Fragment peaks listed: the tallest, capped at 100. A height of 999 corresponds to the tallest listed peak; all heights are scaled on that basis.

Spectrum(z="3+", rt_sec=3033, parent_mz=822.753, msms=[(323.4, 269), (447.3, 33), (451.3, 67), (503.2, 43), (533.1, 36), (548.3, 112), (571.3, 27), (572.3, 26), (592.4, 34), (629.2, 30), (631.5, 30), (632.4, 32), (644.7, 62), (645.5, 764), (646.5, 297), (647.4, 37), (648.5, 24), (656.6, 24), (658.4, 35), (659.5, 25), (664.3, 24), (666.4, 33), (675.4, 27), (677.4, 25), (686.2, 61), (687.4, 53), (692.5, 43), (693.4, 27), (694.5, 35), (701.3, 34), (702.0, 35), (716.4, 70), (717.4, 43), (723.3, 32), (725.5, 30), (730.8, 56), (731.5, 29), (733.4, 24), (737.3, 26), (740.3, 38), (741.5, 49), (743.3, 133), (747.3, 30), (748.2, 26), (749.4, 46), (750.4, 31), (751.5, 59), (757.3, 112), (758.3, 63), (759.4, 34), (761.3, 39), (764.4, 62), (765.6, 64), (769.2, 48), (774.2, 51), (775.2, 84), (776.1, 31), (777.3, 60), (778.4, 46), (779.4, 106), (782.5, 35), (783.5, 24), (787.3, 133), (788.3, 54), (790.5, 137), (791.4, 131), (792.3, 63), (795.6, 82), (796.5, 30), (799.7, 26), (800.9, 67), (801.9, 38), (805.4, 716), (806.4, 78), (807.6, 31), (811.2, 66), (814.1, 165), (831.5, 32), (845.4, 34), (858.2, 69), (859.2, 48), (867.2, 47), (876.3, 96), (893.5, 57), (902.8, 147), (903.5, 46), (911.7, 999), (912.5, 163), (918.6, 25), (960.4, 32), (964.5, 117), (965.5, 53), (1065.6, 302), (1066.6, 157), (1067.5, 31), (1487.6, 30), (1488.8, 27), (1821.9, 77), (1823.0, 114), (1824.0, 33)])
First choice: (tmtpro)-SEATAEATPAEDASDAPPK(tmtpro) (very high, 99%)
Mods: a TMTpro tag on the N-terminus and a TMTpro tag on K19 | Formula: C92[13C]14H170N22[15N]4O40 | Calculated monoisotopic mass: 2465.2419 Da | Cleavages seen: 11 of 18 | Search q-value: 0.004 | Source protein: Neurotactin (Nrt, P23654) | Residues: 203-221 | Precursor neutral mass: 2465.237 Da | Stretches of unproven order: S1-A3, T4-A5, P9-A13
Peak labels:
323.4,y3^2
451.3,y1
548.3,y2
592.4,b3
645.5,y3
646.5,y3+i
675.4,b4-H2O
716.4,y4
743.3,y12-NH3^2 or y12-H2O^2
764.4,b5
775.2,b13^2
787.3,y13^2
831.5,y5
876.3,b15^2
893.5,b6
902.8,b16-H2O^2
911.7,b16^2
918.6,y6
964.5,b7
965.5,b7+i
1065.6,b8
1066.6,b8+i
1821.9,b16

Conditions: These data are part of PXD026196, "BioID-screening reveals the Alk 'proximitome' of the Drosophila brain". Source organism: Drosophila melanogaster. Experimental condition: material: larval brain; extract: streptavidin pull-down of biotinylated proteins. Digested with trypsin. Fragmentation was carried out by CID, with Orbitrap Fusion Lumos as the instrument. Low-resolution MS/MS; allow 0.5 m/z on fragment masses.